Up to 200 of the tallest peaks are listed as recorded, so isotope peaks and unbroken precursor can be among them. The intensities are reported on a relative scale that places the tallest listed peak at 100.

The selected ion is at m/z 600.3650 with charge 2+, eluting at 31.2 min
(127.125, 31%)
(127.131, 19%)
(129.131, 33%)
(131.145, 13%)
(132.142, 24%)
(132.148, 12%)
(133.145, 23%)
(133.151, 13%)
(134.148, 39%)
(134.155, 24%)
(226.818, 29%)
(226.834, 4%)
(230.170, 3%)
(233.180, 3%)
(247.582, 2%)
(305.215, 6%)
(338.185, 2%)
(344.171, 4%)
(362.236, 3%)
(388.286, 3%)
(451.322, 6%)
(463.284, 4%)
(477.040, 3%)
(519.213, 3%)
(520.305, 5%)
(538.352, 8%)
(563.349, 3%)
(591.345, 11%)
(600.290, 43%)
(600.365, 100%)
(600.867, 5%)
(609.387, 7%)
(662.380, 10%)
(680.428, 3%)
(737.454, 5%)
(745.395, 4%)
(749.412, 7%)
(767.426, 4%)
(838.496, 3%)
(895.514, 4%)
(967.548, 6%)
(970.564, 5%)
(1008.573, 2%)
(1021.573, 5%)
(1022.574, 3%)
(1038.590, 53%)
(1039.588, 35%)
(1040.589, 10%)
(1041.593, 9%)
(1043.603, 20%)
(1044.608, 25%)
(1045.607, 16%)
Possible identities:
#1 (tmtpro)-GTGAASK(tmtpro), probability 0.99
Molecular formula: C39[13C]14H92N10[15N]4O16; Calculated mass: 1198.7167 Da; Share of listed intensity explained: 58%; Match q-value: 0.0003; Species: Bdellovibrio bacteriovorus
Fragment ions: 600.365 precursor^2+; 134.148 reporter ion; 129.131 reporter ion; 127.125 reporter ion; 134.155 reporter ion; 132.142 reporter ion; 133.145 reporter ion; 127.131 reporter ion; 131.145 reporter ion; 133.151 reporter ion; 132.148 reporter ion; 591.345 b4; 662.380 b5; 538.352 y2; 749.412 b6; 609.387 y3; 451.322 y1; 305.215 whole tag; 600.867 precursor^2+ isotope; 520.305 b3; 737.454 y5; 463.284 b2; 838.496 y6; 563.349 a4; 680.428 y4; 362.236 b1

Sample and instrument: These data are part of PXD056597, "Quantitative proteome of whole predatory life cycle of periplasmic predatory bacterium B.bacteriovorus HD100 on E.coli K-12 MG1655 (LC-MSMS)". The analysed material came from Bdellovibrio bacteriovorus HD100. Recorded for this sample: strain: HD100 and K-12 MG1655; material: cell pellet; genotype: wild type; medium: Ca/HEPES buffer. Digestion of the proteins employed trypsin. The experiment used Orbitrap Fusion Lumos as its mass spectrometer.